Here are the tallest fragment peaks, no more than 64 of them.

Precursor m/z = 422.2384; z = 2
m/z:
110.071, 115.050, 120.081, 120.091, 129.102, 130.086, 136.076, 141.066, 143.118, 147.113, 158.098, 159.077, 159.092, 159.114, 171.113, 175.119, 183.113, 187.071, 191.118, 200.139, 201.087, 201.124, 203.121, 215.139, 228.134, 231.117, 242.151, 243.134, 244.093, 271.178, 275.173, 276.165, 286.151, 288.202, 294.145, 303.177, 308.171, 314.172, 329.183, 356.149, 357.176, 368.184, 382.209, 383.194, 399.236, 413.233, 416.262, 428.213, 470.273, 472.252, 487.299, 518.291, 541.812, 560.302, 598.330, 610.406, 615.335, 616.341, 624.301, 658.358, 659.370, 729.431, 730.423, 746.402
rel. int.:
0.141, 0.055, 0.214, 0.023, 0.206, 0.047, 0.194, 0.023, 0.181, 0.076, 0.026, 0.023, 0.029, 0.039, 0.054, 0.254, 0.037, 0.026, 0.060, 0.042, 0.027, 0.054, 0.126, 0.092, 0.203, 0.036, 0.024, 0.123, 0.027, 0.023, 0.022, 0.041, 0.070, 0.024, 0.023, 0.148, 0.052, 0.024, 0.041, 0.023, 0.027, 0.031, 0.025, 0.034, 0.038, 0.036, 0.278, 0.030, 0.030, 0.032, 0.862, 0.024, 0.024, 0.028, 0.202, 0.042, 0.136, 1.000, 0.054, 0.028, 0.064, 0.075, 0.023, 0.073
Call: GGLEALQR
How sure: 99%
Precursor error: +1.5 ppm | Cleavages seen: 6 of 7 | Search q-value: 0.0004 | Measured neutral mass: 842.462 Da | Order not shown by the fragments: none
Assignments:
115.050 b2
143.118 int(GL-CO)
171.113 int(GL)
175.119 y1
200.139 a3
201.087 int(EA)
215.139 int(LE-CO)
228.134 b3
242.151 int(LQ)
243.134 int(LE)
286.151 y2-NH3
303.177 y2
314.172 int(LEA)
329.183 a4
357.176 b4
399.236 y3-NH3
413.233 precursor-H2O++
416.262 y3
428.213 b5
470.273 y4-NH3
487.299 y4
598.330 y5-H2O
616.341 y5
729.431 y6

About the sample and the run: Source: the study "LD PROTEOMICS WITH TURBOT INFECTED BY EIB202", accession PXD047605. Organism: Scophthalmus maximus. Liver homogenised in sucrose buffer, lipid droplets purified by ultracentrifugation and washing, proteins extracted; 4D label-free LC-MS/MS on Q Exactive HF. Digested with trypsin. Recorded with HCD fragmentation (instrument: Q Exactive HF).